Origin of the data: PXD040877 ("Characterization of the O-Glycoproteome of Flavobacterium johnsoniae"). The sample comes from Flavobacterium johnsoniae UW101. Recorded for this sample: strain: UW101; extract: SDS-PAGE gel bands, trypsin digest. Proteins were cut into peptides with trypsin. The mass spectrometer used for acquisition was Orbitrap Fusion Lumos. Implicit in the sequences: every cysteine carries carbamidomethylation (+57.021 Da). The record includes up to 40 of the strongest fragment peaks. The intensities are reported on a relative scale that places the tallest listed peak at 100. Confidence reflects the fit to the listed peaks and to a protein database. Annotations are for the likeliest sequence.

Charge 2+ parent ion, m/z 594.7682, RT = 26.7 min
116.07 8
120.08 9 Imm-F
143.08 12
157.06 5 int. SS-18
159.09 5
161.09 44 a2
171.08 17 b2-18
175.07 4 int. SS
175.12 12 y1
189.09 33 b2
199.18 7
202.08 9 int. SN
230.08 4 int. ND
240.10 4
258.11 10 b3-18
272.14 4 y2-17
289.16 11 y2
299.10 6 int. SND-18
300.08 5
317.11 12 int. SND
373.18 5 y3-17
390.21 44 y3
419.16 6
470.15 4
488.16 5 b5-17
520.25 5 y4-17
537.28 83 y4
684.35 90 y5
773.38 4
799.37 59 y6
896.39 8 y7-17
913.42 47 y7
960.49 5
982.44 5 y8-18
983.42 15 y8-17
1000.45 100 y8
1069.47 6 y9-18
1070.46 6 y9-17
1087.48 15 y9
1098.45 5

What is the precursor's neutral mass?
Neutral mass: 1187.522 Da; formula: (m/z − 1.00728) × 2.

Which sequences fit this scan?
TSSNDFFTNR (99%)

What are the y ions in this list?
y1, y2, y3, y4, y5, y6, y7, y8 and y9.